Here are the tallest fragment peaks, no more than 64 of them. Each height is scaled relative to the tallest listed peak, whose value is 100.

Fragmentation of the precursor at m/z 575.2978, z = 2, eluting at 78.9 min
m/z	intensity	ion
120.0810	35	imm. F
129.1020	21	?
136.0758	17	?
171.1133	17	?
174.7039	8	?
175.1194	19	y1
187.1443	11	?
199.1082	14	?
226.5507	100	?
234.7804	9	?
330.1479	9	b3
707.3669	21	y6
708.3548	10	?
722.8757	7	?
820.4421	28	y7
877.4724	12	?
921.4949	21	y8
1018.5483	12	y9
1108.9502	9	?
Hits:
1. MPTLGAWAFR: 99%
Modified residues: none
Formula: C54H80N14O12S
Calculated monoisotopic mass: 1148.5801 Da
Precursor mass error: +0.8 ppm
Explained intensity: 38%
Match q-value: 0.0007

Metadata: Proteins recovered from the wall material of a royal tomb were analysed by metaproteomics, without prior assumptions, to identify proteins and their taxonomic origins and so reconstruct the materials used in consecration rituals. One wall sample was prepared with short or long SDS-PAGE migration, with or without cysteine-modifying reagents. Experimental condition: material: tomb wall material. Proteins were proteolysed with trypsin. The fragmentation method was HCD, and the measurements were made on Orbitrap Exploris 480.